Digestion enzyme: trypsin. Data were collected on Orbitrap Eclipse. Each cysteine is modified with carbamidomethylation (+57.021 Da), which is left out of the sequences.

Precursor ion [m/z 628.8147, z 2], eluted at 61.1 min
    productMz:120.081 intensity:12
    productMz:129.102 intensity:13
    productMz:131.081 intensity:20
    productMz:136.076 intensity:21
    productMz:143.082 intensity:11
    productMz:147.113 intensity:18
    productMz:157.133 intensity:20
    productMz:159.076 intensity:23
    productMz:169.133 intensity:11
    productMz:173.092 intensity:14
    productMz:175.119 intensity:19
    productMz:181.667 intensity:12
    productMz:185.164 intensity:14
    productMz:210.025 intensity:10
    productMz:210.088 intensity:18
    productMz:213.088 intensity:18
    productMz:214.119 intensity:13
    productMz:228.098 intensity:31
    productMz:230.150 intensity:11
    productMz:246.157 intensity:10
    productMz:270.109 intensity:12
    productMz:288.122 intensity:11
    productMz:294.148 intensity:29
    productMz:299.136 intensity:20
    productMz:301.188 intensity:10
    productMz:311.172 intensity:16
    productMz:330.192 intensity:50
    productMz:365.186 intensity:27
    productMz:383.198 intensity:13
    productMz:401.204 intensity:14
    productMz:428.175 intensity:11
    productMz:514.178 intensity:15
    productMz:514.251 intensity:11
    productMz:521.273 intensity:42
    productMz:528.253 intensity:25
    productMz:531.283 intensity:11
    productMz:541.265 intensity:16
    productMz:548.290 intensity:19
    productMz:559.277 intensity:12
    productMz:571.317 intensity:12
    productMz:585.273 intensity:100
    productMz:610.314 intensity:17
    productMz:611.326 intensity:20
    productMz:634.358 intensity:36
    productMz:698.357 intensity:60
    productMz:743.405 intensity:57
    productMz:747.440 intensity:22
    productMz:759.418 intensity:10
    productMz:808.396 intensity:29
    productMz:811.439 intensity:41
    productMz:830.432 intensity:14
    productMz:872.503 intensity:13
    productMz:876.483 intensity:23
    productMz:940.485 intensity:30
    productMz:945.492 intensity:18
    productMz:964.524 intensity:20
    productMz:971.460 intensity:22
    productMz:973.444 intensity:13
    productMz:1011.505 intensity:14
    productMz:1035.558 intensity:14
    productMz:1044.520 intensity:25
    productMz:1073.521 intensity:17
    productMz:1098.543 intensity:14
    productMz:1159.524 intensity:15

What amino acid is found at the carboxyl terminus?
Lysine (K)

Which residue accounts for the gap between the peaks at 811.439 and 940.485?
A residue mass of 129.043, that of glutamate (E), matches the observed gap of 129.046.

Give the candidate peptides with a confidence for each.
ASSAELIGYAM(ox)K - 0.99

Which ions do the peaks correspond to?
y1 = 147.113, y2 = 294.148, y3 = 365.186, y4 = 528.253, y5 = 585.273, y6 = 698.357, y7 = 811.439, y8 = 940.485, y9 = 1011.505, y10 = 1098.543, b2 = 159.076, b6 = 559.277, y1-H2O = 129.102, y2-CH4SO = 230.150, y3-CH4SO = 301.188, y5-CH4SO = 521.273, y6-CH4SO = 634.358, y7-CH4SO = 747.440, y8-CH4SO = 876.483, b3-H2O = 228.098, b4-H2O = 299.136, b5-H2O = 428.175, b6-H2O = 541.265, a2 = 131.081, a6 = 531.283, SAE-H2O internal = 270.109, SAE internal = 288.122, SAEL internal = 401.204, imm(Y) = 136.076